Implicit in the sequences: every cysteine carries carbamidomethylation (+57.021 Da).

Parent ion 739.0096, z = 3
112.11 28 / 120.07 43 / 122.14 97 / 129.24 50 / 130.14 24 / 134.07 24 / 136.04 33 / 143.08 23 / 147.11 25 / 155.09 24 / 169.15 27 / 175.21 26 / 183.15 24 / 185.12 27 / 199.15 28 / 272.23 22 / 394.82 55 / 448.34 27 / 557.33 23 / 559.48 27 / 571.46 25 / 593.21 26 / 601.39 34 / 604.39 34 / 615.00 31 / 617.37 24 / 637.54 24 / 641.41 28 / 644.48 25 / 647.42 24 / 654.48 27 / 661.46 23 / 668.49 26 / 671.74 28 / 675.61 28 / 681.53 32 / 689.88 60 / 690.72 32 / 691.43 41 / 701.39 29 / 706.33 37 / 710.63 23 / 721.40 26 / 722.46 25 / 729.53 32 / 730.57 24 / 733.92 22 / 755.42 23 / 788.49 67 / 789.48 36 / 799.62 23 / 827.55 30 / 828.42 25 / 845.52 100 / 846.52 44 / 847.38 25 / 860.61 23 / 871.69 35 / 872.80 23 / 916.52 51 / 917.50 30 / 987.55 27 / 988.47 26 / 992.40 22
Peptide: no peptide assigned
Precursor neutral mass: 2214.007 Da

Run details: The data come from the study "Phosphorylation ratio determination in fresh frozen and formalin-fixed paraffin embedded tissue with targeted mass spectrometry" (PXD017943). The sample material stems from Homo sapiens. Sample conditions: material: formalin-fixed paraffin-embedded brain tissue; clinical group: normal brain. Note that the instrument was Orbitrap Fusion Lumos. The fragment scans are low resolution (about ±0.5 m/z).